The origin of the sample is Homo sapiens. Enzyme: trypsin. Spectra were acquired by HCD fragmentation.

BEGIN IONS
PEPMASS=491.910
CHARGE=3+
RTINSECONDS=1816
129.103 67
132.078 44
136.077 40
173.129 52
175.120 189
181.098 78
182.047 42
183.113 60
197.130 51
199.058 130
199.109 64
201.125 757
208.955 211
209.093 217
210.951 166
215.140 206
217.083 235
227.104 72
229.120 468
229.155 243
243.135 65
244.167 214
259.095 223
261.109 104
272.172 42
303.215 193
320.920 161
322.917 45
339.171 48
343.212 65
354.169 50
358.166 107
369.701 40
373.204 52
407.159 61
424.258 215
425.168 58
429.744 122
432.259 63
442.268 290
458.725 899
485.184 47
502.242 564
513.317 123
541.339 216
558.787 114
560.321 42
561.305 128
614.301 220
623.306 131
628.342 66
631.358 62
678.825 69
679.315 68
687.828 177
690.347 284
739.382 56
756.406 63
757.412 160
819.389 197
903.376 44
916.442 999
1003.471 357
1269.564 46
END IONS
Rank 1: VEQ[Deamidated]LSPEEEEKR
Reliability: confident
Chemical formula: C61H100N16O26
Calculated monoisotopic mass: 1472.6995 Da
Matched intensity: 64%
Cleavages seen: 11 of 11
Protein: Protein c-Fos (FOS, P01100)
Protein's organism: Homo sapiens
Measured neutral mass: 1472.708 Da
Residues whose order the peaks leave open: none
Identified fragments: 175.120 y1+, 303.215 y2+, 432.259 y3+, 561.305 y4+, 690.347 y5+, 819.389 y6+, 916.442 y7+, 458.725 y7++, 1003.471 y8+, 502.242 y8++, 558.787 y9++, 623.306 y10++, 687.828 y11++, 229.120 b2+, 358.166 b3+, 614.301 y10-H2O++, 678.825 y11-H2O++, 679.315 y11-NH3++, 201.125 a2+, 199.109 internal PE-CO, 209.093 internal PE-H2O, 215.140 internal Q[Deamidated]L-CO, 227.104 internal PE, 243.135 internal Q[Deamidated]L, 259.095 internal EQ[Deamidated]